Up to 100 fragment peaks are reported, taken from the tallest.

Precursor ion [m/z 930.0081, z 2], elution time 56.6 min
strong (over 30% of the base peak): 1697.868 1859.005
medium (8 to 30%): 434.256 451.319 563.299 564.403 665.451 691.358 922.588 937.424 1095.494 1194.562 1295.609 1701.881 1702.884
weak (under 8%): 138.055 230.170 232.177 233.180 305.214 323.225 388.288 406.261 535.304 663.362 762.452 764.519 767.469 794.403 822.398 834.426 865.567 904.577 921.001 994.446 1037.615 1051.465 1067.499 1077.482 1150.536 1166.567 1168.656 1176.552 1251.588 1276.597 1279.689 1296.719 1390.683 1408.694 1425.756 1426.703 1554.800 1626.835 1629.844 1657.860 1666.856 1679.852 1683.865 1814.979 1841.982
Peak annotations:
451.319: y1 +K(tmtpro)
564.403: y2 +L
665.451: y3 +T
764.519: y4 +V
865.567: y5 +T
922.588: y6 +G
1037.615: y7 +D
1168.656: y8 +M
1296.719: y9 +Q
1425.756: y10 +E
434.256: b1 +(tmtpro)-E
563.299: b2 +E
691.358: b3 +Q
822.398: b4 +M
937.424: b5 +D
994.446: b6 +G
1095.494: b7 +T
1194.562: b8 +V
1295.609: b9 +T
1408.694: b10 +L
904.577: y6-H2O
1279.689: y9-NH3
1077.482: b7-H2O
1176.552: b8-H2O
1390.683: b10-H2O
406.261: a1
535.304: a2
663.362: a3
794.403: a4
1067.499: a7
1166.567: a8
921.001: precursor-H2O²⁺
1859.005: precursor
305.214: whole tag
Sequences that fit:
1. (tmtpro)-EEQMDGTVTLK(tmtpro)	99%
Mods: a TMTpro tag on the N-terminus and a TMTpro tag on K11 | Formula: C67[13C]14H137N15[15N]4O27S | Calculated mass: 1858.0003 Da | Explained intensity: 72% | Bonds covered: 10 of 10 | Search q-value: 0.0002 | From protein: DNA damage-binding protein 1 (Ddb1, Q9ESW0) | Location: 288-298 | Taxon: Rattus norvegicus | Stretches of unproven order: none

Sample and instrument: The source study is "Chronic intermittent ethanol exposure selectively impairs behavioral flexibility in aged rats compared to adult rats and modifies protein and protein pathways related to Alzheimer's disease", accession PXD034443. The sample was prepared from Rattus norvegicus. Conditions of this sample: material: hippocampus; time: young adult (8 weeks old at start); tmt mix: ethanol gavage and water gavage rats; fraction: 17. The peptides come from proteins digested with trypsin. Mass spectrometer used: Q Exactive HF.